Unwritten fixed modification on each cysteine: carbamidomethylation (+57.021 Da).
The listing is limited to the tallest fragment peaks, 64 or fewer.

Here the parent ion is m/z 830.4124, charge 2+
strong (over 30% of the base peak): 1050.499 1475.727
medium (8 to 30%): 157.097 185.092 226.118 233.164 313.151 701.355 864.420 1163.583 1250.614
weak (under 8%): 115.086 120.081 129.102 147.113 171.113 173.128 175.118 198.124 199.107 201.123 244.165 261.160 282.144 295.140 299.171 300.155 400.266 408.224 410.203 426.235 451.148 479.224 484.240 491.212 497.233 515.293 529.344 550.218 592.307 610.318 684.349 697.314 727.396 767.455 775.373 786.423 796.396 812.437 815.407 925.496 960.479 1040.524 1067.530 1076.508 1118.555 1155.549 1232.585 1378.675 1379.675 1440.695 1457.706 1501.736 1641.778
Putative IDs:
- [Delta:H(2)C(2)]-SAPQSIWYGEDRPK (0.80)
Observed mass: 1658.810 Da
Ion assignments:
* 129.10 = y1-H2O
* 147.11 = y1
* 157.10 = a2
* 173.13 = int SI-CO
* 185.09 = b2
* 198.12 = int PQ-CO
* 201.12 = int SI
* 226.12 = int PQ
* 244.17 = y2
* 282.14 = b3
* 295.14 = int PQS-H2O
* 313.15 = int PQS
* 400.27 = y3
* 410.20 = b4
* 426.24 = int PQSI
* 479.22 = b5-H2O
* 497.23 = b5
* 515.29 = y4
* 592.31 = b6-H2O
* 610.32 = b6
* 701.36 = y6
* 775.37 = int PQSIWY
* 796.40 = b7
* 864.42 = y7
* 1050.50 = y8
* 1163.58 = y9
* 1250.61 = y10
* 1378.68 = y11
* 1379.68 = y11 iso1
* 1457.71 = y12-H2O
* 1475.73 = y12

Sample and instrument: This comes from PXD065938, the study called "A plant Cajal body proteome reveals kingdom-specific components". Sample: Nicotiana benthamiana. Recorded for this sample: material: leaf nuclear fractions and isolated Cajal bodies; extract: fluorescence-activated sorted nuclei and particles, crosslink reversed; method: label-free, Orbitrap Exploris 480, top20 HCD; pooled peak list. Enzymatic digestion was performed using trypsin. Fragment m/z values are singly charged equivalents where a charge could be assigned, and as recorded otherwise.